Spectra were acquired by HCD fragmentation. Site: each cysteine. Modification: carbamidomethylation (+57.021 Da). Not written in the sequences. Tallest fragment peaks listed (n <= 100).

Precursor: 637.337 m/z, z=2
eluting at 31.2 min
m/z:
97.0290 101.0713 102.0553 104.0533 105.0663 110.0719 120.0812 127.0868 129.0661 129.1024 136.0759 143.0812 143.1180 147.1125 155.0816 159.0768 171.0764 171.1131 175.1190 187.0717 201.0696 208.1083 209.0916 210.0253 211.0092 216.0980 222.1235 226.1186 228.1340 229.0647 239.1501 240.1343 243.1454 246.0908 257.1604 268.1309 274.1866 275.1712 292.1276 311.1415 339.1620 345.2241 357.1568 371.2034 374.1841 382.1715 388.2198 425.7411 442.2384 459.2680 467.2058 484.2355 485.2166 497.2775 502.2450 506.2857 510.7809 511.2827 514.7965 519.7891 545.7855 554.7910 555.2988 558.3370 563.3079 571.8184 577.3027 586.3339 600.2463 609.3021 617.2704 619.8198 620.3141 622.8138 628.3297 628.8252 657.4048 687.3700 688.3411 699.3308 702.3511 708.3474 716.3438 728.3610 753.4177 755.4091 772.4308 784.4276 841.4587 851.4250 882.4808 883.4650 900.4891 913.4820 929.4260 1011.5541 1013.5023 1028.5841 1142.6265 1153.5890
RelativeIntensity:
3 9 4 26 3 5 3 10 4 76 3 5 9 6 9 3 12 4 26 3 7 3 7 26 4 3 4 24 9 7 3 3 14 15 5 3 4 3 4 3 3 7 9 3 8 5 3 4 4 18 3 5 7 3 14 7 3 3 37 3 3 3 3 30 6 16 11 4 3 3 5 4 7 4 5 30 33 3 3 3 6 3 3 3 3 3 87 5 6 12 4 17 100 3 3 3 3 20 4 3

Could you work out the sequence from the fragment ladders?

The neutral mass calculated from the precursor m/z 637.337 and charge 2+ is 1272.659 Da.

Here is the y series, read from the C-terminus and starting from water plus a proton (19.018):
y1 175.1190: +156.1012 = R
y2 274.1866: +99.0676 = V
y3 345.2241: +71.0375 = A
y4 459.2680: +114.0439 = N
y5 558.3370: +99.0690 = V
y6 657.4048: +99.0678 = V
y7 772.4308: +115.0260 = D
y8 900.4891: +128.0583 = Q
y9 1028.5841: +128.0950 = K
y10 1142.6265: +114.0424 = N
MH+ - last y ion: 131.04 = M

Beginning at a proton (1.007), read the b ions from the N-terminus:
b2 246.0908: +245.0835 = a mass that would fit M + N
b3 374.1841: +128.0933 = K
b4 502.2450: +128.0609 = Q
b5 617.2704: +115.0254 = D
b6 716.3438: +99.0734 = V

Spectrum assigned to MNKQDVVNAVR (calc. 1272.661 Da).

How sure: near certain
Ion assignments:
imm Q: 101.07
imm M: 104.05
internal AV-28: 143.12
internal AV: 171.11
y1: 175.12
b2-17: 229.06
internal NK: 243.15
b2: 246.09
y2-17: 257.16
y2: 274.19
y3: 345.22
b3-17: 357.16
internal NKQ: 371.20
b3: 374.18
y4-17: 442.24
y4: 459.27
b4-18: 484.24
b4-17: 485.22
b4: 502.25
y9-17^2+: 506.29
y9^2+: 514.80
y5: 558.34
y10-17^2+: 563.31
y10^2+: 571.82
b5-17: 600.25
b5: 617.27
precursor-18^2+: 628.33
precursor-17^2+: 628.83
y6: 657.40
a6: 688.34
b6: 716.34
y7-17: 755.41
y7: 772.43
y8-18: 882.48
y8-17: 883.47
y8: 900.49
y9-17: 1011.55
y9: 1028.58
y10: 1142.63